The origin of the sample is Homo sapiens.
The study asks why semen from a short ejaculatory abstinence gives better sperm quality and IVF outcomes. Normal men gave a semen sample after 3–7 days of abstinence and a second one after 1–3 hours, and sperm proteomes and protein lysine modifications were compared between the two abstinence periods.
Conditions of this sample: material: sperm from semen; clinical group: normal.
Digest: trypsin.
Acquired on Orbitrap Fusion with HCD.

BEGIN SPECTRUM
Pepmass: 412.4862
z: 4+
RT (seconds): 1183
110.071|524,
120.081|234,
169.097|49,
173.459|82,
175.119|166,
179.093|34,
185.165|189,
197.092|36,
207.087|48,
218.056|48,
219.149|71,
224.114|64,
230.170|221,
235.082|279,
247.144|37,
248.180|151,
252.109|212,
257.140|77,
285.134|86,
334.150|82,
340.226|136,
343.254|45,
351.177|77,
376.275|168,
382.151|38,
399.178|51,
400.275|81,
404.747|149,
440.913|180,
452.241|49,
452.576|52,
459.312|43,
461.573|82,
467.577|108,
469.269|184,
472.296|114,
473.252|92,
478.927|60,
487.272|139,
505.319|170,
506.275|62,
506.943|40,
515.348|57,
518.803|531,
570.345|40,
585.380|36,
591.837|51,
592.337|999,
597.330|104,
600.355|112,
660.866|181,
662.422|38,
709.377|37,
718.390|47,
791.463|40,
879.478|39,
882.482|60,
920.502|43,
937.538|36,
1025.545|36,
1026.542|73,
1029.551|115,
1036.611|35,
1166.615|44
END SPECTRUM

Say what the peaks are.
175.119 = y1 +R; 340.226 = y3 2+ +FK[+229.1629]; 404.747 = y4 2+ +E; 937.538 = y5 +E; 469.269 = y5 2+; 518.803 = y6 2+ +V; 592.337 = y7 2+ +F; 660.866 = y8 2+ +H; 440.913 = y8 3+; 478.927 = y9 3+ +N; 515.348 = y2-NH3; 662.422 = y3-NH3; 791.463 = y4-NH3; 920.502 = y5-NH3; 709.377 = y9-NH3 2+; 185.165 = a2; 219.149 = FV-CO internal; 224.114 = NH-CO internal; 247.144 = FV internal; 252.109 = NH internal; 257.140 = HF-CO internal; 285.134 = HF internal; 351.177 = VNH internal; 399.178 = NHF internal; 110.071 = immonium H; 120.081 = immonium F; 230.170 = tag ion

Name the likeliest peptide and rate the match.
#1 LVNHFVEEFK[+229.1629]R	99%

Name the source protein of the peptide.
Heat shock 70 kDa protein 1A (HSPA1A, P0DMV8), residues 237 to 247.